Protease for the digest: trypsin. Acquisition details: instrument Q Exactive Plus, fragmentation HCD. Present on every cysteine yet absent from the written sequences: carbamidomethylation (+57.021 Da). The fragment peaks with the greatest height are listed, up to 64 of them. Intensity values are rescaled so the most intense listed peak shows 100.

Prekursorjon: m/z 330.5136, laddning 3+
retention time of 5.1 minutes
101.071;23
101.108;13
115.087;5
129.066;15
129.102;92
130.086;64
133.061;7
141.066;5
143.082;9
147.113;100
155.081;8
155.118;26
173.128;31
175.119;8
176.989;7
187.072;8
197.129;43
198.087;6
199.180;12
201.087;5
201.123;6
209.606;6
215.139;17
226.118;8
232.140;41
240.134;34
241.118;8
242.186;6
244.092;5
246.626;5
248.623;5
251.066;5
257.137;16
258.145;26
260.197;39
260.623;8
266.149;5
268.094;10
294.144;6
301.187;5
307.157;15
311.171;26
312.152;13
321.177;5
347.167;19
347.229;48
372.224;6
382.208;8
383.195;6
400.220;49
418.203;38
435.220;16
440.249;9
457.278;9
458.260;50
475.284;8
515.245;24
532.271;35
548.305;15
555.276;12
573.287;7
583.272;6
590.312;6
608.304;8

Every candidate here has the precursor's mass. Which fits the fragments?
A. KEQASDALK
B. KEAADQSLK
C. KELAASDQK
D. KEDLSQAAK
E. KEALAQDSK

B, sequence KEAADQSLK.

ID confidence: firm, 99%
Matched peaks:
y_1: 147.113
y_1-H2O: 129.102
y_1-NH3: 130.086
y_4-NH3: 458.260
b_4: 400.220
y_3: 347.229
y_2: 260.197
b_2-H2O: 240.134
int(SL-CO): 173.128
b_2: 258.145
b_3-H2O: 311.171
b_5: 515.245
imm. Q: 101.071
a_1: 101.108
b_3-NH3: 312.152
y_4-H2O: 457.278
int(AA): 143.082
y_4: 475.284
b_2-NH3: 241.118
b_4-H2O: 382.208
int(AD): 187.072
y_5-NH3: 573.287
b_4-NH3: 383.195
int(SL): 201.123
a_4: 372.224
y_5: 590.312
y_2-H2O: 242.186
int(AA-CO): 115.087
int(DQ): 244.092
int(EA): 201.087
a_3: 301.187